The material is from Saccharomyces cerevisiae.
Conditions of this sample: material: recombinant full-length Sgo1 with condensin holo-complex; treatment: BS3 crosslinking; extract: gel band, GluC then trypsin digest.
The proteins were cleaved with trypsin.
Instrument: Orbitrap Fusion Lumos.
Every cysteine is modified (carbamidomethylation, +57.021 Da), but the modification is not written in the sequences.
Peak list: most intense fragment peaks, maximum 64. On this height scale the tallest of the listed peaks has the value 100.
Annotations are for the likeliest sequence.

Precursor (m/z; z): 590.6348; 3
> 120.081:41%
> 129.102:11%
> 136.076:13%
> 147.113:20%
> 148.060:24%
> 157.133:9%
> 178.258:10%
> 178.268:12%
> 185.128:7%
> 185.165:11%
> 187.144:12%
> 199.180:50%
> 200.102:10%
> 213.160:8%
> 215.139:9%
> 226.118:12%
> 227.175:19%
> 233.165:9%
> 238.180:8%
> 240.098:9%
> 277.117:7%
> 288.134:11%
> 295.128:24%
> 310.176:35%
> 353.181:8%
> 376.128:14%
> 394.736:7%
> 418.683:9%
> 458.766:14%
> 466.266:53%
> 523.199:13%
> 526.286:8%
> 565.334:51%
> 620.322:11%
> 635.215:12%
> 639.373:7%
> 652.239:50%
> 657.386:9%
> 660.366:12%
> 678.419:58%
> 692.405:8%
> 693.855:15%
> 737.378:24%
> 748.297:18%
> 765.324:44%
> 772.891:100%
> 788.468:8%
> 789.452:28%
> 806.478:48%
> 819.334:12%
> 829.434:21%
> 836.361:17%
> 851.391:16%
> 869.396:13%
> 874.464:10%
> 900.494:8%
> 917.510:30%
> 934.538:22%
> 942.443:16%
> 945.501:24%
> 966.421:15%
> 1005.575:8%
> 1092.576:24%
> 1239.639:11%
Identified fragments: 147.113 y1 +K, 310.176 y2 +Y, 466.266 y4 +GV, 565.334 y5 +V, 678.419 y6 +L, 806.478 y7 +Q, 934.538 y8 +Q, 1005.575 y9 +A, 376.128 b3 +NNM[Oxidation], 523.199 b4 +F, 652.239 b5 +E, 765.324 b6 +L, 836.361 b7 +A, 129.102 y1-H2O, 789.452 y7-NH3, 917.510 y8-NH3, 635.215 b5-NH3, 748.297 b6-NH3, 819.334 b7-NH3, 157.133 int LA-CO, 185.128 int LA, 185.165 int LV-CO, 200.102 int AQ, 213.160 int LV, 277.117 int FE, 120.081 Imm-F, 136.076 Imm-Y
Hits:
* NNM[Oxidation]FELAQQLVGVYK - 99%
PTMs: oxidation on M3
Mass error: +0.4 ppm
Share of listed intensity explained: 52%
Backbone bonds with an ion: 11 of 14
Measured neutral mass: 1768.883 Da